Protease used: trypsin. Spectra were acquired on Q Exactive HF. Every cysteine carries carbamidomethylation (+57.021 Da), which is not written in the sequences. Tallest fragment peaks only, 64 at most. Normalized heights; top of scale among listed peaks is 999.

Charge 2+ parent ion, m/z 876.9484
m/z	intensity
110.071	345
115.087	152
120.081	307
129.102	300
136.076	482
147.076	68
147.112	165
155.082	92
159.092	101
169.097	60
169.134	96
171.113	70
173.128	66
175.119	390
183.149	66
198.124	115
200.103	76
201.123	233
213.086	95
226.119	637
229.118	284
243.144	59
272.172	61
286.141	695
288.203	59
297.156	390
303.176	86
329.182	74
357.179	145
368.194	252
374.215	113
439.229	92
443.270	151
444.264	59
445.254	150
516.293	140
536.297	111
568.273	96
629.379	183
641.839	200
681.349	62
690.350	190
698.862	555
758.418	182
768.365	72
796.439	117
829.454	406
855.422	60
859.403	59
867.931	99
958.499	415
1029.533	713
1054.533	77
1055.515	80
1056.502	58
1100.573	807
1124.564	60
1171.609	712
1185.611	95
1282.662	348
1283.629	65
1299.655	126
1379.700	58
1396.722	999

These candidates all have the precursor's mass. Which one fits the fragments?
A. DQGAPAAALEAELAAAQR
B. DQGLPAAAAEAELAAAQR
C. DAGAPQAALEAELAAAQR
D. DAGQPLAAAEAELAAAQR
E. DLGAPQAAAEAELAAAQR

Candidate E.

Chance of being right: 0.99
Peaks accounted for: y14 (1396.72), y11 (1100.57), y10 (1029.53), y12 (1171.61), b3 (286.14), int PQ (226.12), y14²⁺ (698.86), y9 (958.50), y8 (829.45), y1 (175.12), int APQ (297.16), b2 (229.12), int APQA (368.19), a2 (201.12), y14-NH3²⁺ (690.35), y6 (629.38), y7 (758.42), y4 (445.25), b4 (357.18), y5 (516.29), y13 (1299.66), int PQ-CO (198.12), y3 (374.22), int PQAAAE (568.27), int PQAAA (439.23), y2 (303.18), int QA (200.10), a4 (329.18), int LG (171.11), int AP (169.10), b15 (1379.70)